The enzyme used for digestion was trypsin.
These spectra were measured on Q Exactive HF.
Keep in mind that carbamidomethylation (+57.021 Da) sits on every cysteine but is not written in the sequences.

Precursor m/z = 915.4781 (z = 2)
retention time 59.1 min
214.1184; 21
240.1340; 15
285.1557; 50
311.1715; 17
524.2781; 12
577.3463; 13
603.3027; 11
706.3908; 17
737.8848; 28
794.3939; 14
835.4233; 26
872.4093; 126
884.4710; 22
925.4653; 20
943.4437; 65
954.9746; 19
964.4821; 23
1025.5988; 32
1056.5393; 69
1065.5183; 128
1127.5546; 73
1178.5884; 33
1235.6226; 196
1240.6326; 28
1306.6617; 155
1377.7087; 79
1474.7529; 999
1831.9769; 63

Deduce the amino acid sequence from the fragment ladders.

In neutral form, the 2+ precursor at m/z 915.4781 has a mass of 1828.942 Da.

y series (read from the C-terminus; start 19.018, water plus a proton):
y ion 577.3463: +558.3285 = a gap, left open
y ion 706.3908: +129.0445 = E
y ion 835.4233: +129.0325 = E
y ion 964.4821: +129.0588 = E
y ion 1065.5183: +101.0362 = T
y ion 1178.5884: +113.0701 = L/I
y ion 1235.6226: +57.0342 = G
y ion 1306.6617: +71.0391 = A
y ion 1377.7087: +71.0470 = A
y ion 1474.7529: +97.0442 = P
From the end of the y ladder to the whole peptide (MH+): 355.20 = a gap, left open

b ions read from the N-terminal end; the starting point is a proton (1.007):
b ion 214.1184: +213.1111 = a gap that may be G + R, or N + V (this step gives no order)
b ion 285.1557: +71.0373 = A
b ion 524.2781: +239.1224 = a gap, left open

Between the cleavages of b 285.1557 and y 1474.7529, by the precursor mass: 71.05 = A

These steps get as far as (213.1111 Da)AAPAAGLTEEE(558.3285 Da), leaving the gaps open. I and L are not distinguished.

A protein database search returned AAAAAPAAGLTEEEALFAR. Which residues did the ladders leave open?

Gap 213.1111 -> AAA (213.111)
Gap 558.3285 -> ALFAR (558.328)
Peptide mass: 1828.932 Da (calculated).

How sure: very likely, 90%
Peak annotations: y14 (1474.75) | y11 (1235.62) | y12 (1306.66) | y9 (1065.52) | y13 (1377.71) | b4 (285.16) | y10 (1178.59) | y14²⁺ (737.88) | y7 (835.42) | y8 (964.48) | b3 (214.12) | y6 (706.39) | int(AAAP) (311.17) | int(AAP) (240.13) | y5 (577.35) | b7 (524.28)